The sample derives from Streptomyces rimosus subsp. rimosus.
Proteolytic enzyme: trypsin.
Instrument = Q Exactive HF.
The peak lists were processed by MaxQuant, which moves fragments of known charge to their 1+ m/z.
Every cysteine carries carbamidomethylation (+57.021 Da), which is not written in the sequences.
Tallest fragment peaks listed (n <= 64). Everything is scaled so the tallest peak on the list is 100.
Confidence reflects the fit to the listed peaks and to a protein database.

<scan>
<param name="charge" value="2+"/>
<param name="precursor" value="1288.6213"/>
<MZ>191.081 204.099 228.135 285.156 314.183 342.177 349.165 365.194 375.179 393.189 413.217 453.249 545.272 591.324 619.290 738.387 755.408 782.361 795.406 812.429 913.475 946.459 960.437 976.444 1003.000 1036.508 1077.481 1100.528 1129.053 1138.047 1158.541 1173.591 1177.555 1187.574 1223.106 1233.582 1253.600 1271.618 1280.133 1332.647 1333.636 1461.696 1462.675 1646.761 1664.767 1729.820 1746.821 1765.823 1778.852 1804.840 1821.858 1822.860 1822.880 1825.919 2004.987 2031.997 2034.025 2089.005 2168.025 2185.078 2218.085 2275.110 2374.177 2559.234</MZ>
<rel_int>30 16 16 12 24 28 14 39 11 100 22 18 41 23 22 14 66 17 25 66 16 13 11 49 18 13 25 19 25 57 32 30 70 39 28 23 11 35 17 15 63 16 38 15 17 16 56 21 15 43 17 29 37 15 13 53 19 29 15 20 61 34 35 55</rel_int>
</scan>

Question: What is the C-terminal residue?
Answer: Asparagine [N].

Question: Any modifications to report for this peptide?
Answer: No modification to report.

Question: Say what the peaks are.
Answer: y2+ (204.099); a3+ (228.135); y3-H2O+ (285.156); a4+ (365.194); b4-H2O+ (375.179); b4+ (393.189); internal-PLGQG (453.249); y6+ (545.272); b6+ (619.290); y8-NH3+ (738.387); y8+ (755.408); b7+ (782.361); y9-NH3+ (795.406); y9+ (812.429); y10+ (913.475); b9+ (976.444); b10+ (1077.481); b22-NH3++ (1100.528); b23-NH3++ (1129.053); b11-H2O+ (1158.541); b12+ (1233.582); precursor-NH3++ (1280.133); b13+ (1332.647); b14+ (1461.696); b17-H2O+ (1746.821); b18+ (1821.858); b18+ iso1 (1822.860); b20+ (2031.997); b21+ (2089.005)

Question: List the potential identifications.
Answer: {"TPGHPEYGHTVGVETTTGPLGQGVAN": 0.99}

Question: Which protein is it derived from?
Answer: Transketolase (tkt, A0ABY3Z9W4), residues 109 to 134.

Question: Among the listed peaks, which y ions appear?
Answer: y2, y6, y8, y9 and y10.